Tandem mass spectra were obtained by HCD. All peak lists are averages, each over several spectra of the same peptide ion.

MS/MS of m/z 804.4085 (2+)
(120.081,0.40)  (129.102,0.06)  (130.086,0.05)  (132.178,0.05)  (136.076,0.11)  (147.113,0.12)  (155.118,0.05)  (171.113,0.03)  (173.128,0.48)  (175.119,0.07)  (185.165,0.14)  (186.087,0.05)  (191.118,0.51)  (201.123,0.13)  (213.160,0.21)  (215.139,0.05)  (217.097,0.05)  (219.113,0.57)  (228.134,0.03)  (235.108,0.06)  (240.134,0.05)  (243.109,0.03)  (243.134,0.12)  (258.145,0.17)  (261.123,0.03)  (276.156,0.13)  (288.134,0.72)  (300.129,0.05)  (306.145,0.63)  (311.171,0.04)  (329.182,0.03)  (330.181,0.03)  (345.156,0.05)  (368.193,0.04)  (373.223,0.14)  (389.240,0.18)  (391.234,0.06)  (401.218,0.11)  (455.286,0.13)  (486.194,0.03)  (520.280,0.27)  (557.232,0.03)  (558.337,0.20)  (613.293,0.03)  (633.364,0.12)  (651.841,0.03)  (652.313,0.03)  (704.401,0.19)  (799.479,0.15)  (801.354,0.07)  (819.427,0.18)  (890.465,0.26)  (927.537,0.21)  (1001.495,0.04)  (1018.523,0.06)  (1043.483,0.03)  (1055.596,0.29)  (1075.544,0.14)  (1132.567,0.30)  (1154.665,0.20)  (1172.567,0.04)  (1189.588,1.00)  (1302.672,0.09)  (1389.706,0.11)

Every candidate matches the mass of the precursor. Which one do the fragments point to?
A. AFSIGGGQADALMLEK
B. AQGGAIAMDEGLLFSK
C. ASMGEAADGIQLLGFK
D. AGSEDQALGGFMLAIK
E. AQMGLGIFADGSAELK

A, that is, AFSIGGGQADALMLEK.

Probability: 0.99
Explained peaks: y1+ 147.113; y2+ 276.156; y3+ 389.240; y4+ 520.280; y5+ 633.364; y6+ 704.401; y7+ 819.427; y8+ 890.465; y9+ 1018.523; y10+ 1075.544; y11+ 1132.567; y12+ 1189.588; y13+ 1302.672; y13++ 651.841; y14+ 1389.706; b2+ 219.113; b3+ 306.145; y1-H2O+ 129.102; y1-NH3+ 130.086; y2-H2O+ 258.145; y9-NH3+ 1001.495; y12-NH3+ 1172.567; b3-H2O+ 288.134; b4-H2O+ 401.218; a2+ 191.118; internal IG 171.113; internal SI-CO 173.128; internal GQ 186.087; internal SI 201.123; internal LE-CO 215.139; internal FS-H2O 217.097; internal IGG 228.134; internal FS 235.108; internal GGQ 243.109; internal LE 243.134; internal GGGQ 300.129; immonium F 120.081